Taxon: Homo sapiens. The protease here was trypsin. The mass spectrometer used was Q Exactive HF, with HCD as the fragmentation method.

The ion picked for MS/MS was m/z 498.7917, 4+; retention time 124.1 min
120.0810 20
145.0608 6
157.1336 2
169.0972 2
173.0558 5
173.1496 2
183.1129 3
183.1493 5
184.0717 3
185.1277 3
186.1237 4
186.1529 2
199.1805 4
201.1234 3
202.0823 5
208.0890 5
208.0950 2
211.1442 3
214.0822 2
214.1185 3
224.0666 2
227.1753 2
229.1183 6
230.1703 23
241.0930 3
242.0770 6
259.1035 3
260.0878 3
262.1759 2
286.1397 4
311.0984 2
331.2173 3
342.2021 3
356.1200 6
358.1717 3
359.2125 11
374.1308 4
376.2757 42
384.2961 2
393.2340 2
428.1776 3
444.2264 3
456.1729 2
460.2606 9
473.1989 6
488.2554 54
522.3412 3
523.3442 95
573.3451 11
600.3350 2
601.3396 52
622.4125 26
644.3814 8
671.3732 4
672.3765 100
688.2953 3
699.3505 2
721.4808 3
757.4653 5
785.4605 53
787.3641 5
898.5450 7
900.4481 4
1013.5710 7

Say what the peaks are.
376.28 y1 +K[TMT6plex]
523.34 y2 +F
262.18 y2^2
622.41 y3 +V
721.48 y4 +V
359.21 b1 +[TMT6plex]-E
488.26 b2 +E
601.34 b3 +L
672.38 b4 +A
785.46 b5 +L
898.55 b6 +L
1013.57 b7 +D
331.22 a1
460.26 a2
573.35 a3
644.38 a4
757.47 a5
145.06 GS internal
157.13 LA-28 internal
173.06 DG internal
184.07 SN-18 internal
185.13 LA internal
186.12 NV-28 internal
199.18 LL-28 internal
201.12 LD-28 internal
202.08 SN internal
214.12 NV internal
227.18 LL internal
229.12 LD internal
241.09 GSN-18 internal
242.08 DGS-18 internal
259.10 GSN internal
260.09 DGS internal
286.14 LDG internal
342.20 LLD internal
358.17 GSNV internal
374.13 DGSN internal
120.08 F immonium
230.17 cleaved tag

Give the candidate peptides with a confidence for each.
1. [TMT6plex]-EELALLDGSNVVFK[TMT6plex] (99%)

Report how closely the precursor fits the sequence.
m/z calculated: 498.7909. Resulting error: +1.6 ppm.

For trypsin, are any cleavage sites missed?
No site was missed.

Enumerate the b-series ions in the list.
b1, b2, b3, b4, b5, b6 and b7.

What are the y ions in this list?
y1, y2, y3 and y4.